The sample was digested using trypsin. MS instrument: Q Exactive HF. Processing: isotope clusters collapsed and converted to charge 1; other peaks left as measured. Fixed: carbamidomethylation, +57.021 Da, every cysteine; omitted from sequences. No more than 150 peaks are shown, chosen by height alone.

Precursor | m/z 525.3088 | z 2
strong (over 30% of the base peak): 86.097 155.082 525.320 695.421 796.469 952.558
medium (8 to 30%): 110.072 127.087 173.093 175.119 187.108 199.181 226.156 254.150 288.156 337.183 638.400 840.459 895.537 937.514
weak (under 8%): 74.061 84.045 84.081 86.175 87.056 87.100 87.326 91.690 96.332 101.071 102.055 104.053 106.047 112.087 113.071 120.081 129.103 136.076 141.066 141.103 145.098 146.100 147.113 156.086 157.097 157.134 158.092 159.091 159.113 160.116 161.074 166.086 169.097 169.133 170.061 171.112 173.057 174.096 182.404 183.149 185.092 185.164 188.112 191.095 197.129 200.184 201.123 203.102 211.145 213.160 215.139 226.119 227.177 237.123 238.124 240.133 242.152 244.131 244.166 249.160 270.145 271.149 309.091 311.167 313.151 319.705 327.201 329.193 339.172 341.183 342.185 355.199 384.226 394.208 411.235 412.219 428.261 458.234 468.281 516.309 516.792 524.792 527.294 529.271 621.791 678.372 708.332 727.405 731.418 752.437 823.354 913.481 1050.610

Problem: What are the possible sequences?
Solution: PGVTGPIVGPR, firm

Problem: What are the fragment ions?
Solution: 175.12 [y1], 329.19 [y3], 428.26 [y4], 638.40 [y6], 319.71 [y6²⁺], 695.42 [y7], 796.47 [y8], 895.54 [y9], 952.56 [y10], 155.08 [b2], 254.15 [b3], 355.20 [b4], 412.22 [b5], 158.09 [y1-NH3], 411.24 [y4-NH3], 337.18 [b4-H2O], 394.21 [b5-H2O], 127.09 [a2], 226.16 [a3], 327.20 [a4], 384.23 [a5], 516.31 [p-H2O²⁺], 516.79 [p-NH3²⁺], 129.10 [internal GV-CO], 157.10 [internal GV], 183.15 [internal PI-CO], 185.16 [internal IV-CO], 201.12 [internal VT], 211.15 [internal PI], 213.16 [internal IV], 74.06 [Imm-T], 86.10 [Imm-L/I], 112.09 [Imm-R-NH3], 87.10 [Imm-L/I iso1], 156.09 [b2 iso1]